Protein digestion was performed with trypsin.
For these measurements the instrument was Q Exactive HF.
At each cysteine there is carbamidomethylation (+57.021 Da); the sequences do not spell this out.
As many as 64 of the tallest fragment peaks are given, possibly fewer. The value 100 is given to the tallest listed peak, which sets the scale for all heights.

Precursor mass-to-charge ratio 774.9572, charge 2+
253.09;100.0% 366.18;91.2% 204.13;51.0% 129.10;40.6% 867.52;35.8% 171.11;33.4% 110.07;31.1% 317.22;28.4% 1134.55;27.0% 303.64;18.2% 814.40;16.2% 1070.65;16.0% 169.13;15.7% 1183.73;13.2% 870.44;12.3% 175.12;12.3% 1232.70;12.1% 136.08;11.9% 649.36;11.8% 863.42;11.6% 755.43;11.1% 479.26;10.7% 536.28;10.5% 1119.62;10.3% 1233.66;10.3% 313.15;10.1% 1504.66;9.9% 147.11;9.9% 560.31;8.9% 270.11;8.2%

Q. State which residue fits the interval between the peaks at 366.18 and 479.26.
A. The gap is 113.08, which matches leucine or isoleucine (L/I), residue mass 113.08.

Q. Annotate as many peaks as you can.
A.
147.11 y1 +K
204.13 y2 +G
317.22 y3 +I
1070.65 y10
1183.73 y11 +L
253.09 b2 +DH
366.18 b3 +L
479.26 b4 +L
536.28 b5 +G
649.36 b6 +L
1119.62 b10
560.31 b10++
1232.70 b11 +I
129.10 y1-H2O
755.43 y7-NH3
171.11 int LG
110.07 H immonium

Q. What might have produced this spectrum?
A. DHLLGLKENVIIGK
Probability: 99%

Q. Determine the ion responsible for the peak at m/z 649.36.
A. m/z 649.36 = b6; the first 6 residues (DHLLGL), charge 1+.

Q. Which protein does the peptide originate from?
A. DNA-directed RNA polymerase subunit beta' (rpoC, Q8DS47), residues 1159 to 1172.

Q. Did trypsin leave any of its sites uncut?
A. missed=1; after K7.